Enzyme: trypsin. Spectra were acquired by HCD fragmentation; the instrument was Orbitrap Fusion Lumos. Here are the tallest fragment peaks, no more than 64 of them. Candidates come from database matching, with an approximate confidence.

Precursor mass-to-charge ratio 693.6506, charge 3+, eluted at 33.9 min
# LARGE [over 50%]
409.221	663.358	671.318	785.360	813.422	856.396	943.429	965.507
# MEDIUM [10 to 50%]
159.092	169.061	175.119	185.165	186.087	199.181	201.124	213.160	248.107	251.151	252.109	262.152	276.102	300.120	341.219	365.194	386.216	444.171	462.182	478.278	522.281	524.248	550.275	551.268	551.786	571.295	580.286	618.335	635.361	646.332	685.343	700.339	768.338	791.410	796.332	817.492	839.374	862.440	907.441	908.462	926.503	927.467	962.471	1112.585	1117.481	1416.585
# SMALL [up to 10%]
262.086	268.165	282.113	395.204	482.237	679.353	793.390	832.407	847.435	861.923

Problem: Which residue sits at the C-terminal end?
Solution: Arginine, written R.

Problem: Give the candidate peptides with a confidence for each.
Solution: GQLNHIPSDC[+71.0371]SANFDFSR
Posterior probability: 90%

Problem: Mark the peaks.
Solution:
169.061	b2-NH3
175.119	y1
186.087	b2
251.151	HI internal
252.109	NH internal
262.086	C[+71.0371]S internal
262.152	y2
300.120	PSD internal
365.194	LNH internal
395.204	b4-H2O
409.221	y3
478.278	LNHI internal
522.281	a5
524.248	y4
550.275	b5
635.361	a6
646.332	b6-NH3
663.358	b6
671.318	y5
768.338	y6-NH3
785.360	y6
839.374	y7-NH3
856.396	y7
943.429	y8
962.471	b9
1117.481	y9
1416.585	y12

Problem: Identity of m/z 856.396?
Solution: mz=856.396; ion=y7; description=the last 7 residues (ANFDFSR), charge 1+